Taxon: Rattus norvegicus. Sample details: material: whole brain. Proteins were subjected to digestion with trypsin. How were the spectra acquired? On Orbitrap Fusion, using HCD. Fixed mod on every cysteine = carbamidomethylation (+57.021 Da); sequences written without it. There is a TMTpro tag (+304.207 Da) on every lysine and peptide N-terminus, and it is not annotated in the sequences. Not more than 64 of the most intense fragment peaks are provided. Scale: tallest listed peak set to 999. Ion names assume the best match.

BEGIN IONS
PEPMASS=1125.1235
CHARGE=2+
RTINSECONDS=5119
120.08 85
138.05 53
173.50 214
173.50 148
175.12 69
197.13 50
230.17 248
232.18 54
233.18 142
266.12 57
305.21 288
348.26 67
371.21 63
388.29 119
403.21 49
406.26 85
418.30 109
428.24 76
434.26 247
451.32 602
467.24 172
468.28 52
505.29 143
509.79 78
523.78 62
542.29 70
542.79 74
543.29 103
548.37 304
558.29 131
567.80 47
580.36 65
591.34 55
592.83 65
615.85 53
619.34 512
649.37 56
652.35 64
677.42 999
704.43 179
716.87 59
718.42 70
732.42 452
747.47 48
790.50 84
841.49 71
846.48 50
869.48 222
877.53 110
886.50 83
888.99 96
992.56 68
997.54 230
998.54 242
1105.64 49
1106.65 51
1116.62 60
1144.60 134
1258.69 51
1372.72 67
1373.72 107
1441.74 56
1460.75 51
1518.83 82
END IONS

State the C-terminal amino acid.
Lysine, K.

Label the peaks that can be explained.
y1 +K at 451.32 | y2 +E at 580.36 | y3 +P at 677.42 | y4 +L at 790.50 | y5 +S at 877.53 | y6 +D at 992.56 | y7 +I at 1105.64 | b1 +E at 434.26 | b2 +A at 505.29 | b3 +N at 619.34 | b4 +I at 732.42 | b5 +H at 869.48 | b6 +Q at 997.54 | b7 +F at 1144.60 | b9 +ID at 1372.72 | b10-H2O at 1441.74 | a1 at 406.26 | a3 at 591.34 | a4 at 704.43 | a5 at 841.49 | p-NH3++ at 1116.62 | int(HQ) at 266.12 | imm F at 120.08 | whole tag at 305.21 | b6 isotope at 998.54 | y7 isotope at 1106.65 | b9 isotope at 1373.72

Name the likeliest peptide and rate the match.
* EANIHQFIDSLPEK: 0.99

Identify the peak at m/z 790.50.
It is y4 at m/z 790.50: the last 4 residues (LPEK), charge 1+.